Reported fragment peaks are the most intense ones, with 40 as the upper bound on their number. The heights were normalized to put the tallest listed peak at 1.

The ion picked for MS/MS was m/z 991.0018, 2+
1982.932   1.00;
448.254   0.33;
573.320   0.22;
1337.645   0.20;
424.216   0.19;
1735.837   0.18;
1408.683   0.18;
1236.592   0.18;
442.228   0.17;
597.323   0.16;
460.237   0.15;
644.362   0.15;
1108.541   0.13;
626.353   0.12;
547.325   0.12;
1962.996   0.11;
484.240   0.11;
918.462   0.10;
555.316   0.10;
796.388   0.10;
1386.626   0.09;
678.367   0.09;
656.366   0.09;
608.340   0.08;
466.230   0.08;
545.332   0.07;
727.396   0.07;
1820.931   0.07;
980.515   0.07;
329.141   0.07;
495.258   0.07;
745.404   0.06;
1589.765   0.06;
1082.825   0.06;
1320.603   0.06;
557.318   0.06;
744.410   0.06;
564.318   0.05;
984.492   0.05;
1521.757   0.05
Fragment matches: {"448.254": "y4+", "547.325": "y5+ +V", "678.367": "y6+ +M", "1108.541": "y10+", "1236.592": "y11+ +Q", "1337.645": "y12+ +T", "1408.683": "y13+ +A", "1521.757": "y14+ +L", "460.237": "b5+", "573.320": "b6+ +L", "644.362": "b7+ +A", "745.404": "b8+ +T", "1320.603": "y12-NH3+", "329.141": "b4-H2O+", "442.228": "b5-H2O+", "555.316": "b6-H2O+", "626.353": "b7-H2O+", "727.396": "b8-H2O+", "984.492": "b10-H2O+", "545.332": "a6+"}
Best candidate: STASLLATQESDVMVGPFK (highly likely)
PTMs: none
Elemental formula: C86H141N21O30S
Theoretical neutral mass: 1979.9874 Da
Mass error: +0.8 ppm
Explained intensity: 48%
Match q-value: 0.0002
Source protein: PALM2-AKAP2 fusion protein (PALM2AKAP2, Q9Y2D5)
Protein positions: 923-941
Organism: Homo sapiens
Precursor neutral mass: 1979.989 Da

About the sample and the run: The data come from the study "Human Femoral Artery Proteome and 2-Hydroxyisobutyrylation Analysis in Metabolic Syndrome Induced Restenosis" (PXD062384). Species: Homo sapiens. Proteins were cut into peptides with trypsin. Instrument = timsTOF Pro. Where isotope peaks gave a fragment's charge, it was converted to its singly charged m/z.